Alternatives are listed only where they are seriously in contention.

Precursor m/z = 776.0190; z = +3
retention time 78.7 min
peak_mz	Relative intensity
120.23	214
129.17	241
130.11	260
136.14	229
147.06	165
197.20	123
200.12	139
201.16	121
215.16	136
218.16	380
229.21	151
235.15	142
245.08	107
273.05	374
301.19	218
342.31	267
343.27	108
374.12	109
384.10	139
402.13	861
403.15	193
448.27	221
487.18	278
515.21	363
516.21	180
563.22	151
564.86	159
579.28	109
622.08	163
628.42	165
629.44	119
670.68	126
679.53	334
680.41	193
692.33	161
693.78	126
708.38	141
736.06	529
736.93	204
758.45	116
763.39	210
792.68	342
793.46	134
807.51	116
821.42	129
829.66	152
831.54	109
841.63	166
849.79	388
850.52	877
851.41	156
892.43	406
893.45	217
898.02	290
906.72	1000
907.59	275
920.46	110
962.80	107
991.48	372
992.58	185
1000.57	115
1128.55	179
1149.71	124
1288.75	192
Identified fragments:
y1	147.06
y2	218.16
y4	448.27
y5	563.22
y6	692.33
y7	763.39
y8	892.43
y9	991.48
y10	1128.55
y10^2+	564.86
y11^2+	622.08
y12^2+	679.53
y13^2+	736.06
y14^2+	792.68
y15^2+	849.79
y16^2+	906.72
b2	273.05
b3	402.13
b4	515.21
b5	628.42
y1-H2O	129.17
y1-NH3	130.11
y2-H2O	200.12
b3-H2O	384.10
a2	245.08
a3	374.12
a4	487.18
b3 13C	403.15
y8 13C	893.45
y9 13C	992.58
Putative IDs:
1. C(+39.99)EEILDLLDNHVEAEDTEAK - 75%
2. something unlisted - 25%

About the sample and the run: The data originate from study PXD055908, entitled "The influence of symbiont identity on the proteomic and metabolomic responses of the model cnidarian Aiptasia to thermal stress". Taxon: Exaiptasia diaphana. Host fraction separated from symbionts by centrifugation, freeze-dried; proteins from metabolite-extraction pellet by filter-aided prep (SDC, reduction, alkylation, trypsin), C18 desalting; nanoLC C18 gradient, Orbitrap Fusion Lumos DDA top-20 HCD, ion-trap MS2. Conditions of this sample: material: host tissue fraction (symbionts removed). Digestion enzyme: trypsin. For these measurements the instrument was Orbitrap Fusion Lumos and fragmentation was done by HCD. Low-resolution MS/MS; allow 0.5 m/z on fragment masses.